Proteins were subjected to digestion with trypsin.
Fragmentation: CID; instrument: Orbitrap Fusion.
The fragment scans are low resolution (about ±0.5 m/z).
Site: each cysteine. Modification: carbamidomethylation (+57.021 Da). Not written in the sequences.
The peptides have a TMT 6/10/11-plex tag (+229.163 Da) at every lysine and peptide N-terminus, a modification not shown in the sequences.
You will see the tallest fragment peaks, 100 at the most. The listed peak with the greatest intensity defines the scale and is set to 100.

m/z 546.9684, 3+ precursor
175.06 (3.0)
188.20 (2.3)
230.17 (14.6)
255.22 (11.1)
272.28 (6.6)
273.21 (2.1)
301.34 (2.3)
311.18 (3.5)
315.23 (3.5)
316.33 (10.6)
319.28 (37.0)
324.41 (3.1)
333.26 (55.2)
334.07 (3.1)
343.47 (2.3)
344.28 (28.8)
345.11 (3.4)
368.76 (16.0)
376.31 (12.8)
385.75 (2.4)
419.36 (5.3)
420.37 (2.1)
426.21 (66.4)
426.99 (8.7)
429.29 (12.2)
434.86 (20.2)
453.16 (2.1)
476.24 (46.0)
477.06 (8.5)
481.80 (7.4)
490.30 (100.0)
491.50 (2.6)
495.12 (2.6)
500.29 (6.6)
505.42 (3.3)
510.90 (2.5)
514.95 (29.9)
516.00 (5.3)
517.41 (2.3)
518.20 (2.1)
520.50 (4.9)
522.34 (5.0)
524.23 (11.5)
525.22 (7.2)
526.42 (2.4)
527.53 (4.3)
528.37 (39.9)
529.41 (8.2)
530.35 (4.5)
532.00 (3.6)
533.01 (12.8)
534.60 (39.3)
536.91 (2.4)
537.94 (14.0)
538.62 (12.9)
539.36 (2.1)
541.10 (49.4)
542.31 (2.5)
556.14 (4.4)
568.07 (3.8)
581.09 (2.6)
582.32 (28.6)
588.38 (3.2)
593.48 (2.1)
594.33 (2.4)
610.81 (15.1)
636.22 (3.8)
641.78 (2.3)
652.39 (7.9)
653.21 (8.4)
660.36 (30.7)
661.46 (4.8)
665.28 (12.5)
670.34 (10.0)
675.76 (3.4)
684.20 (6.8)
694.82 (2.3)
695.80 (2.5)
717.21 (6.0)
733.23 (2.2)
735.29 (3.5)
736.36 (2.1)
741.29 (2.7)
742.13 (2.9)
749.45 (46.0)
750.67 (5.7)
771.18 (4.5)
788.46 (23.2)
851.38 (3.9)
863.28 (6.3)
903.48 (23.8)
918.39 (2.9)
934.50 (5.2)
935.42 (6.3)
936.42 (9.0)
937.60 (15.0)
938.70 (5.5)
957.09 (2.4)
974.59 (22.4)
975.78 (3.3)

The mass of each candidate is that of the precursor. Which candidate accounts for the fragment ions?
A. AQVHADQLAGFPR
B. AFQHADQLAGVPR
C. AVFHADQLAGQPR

A
In terms of matched b and y ions, the counts are 24 for A, 7 for B and 9 for C.

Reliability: 99%
What each peak is: 175.06 -> y1 +R, 272.28 -> y2 +P, 476.24 -> y4 +GF, 660.36 -> y6 +LA, 788.46 -> y7 +Q, 903.48 -> y8 +D, 974.59 -> y9 +A, 670.34 -> y12^2 +QVH, 429.29 -> b2 +AQ, 528.37 -> b3 +V, 665.28 -> b4 +H, 333.26 -> b4^2, 368.76 -> b5^2 +A, 851.38 -> b6 +D, 426.21 -> b6^2, 490.30 -> b7^2 +Q, 582.32 -> b9^2 +LA, 610.81 -> b10^2 +G, 255.22 -> y2-NH3, 537.94 -> b8-H2O^2, 541.10 -> p-H2O^3, 477.06 -> y4 isotope, 529.41 -> b3 isotope, 661.46 -> y6 isotope, 975.78 -> y9 isotope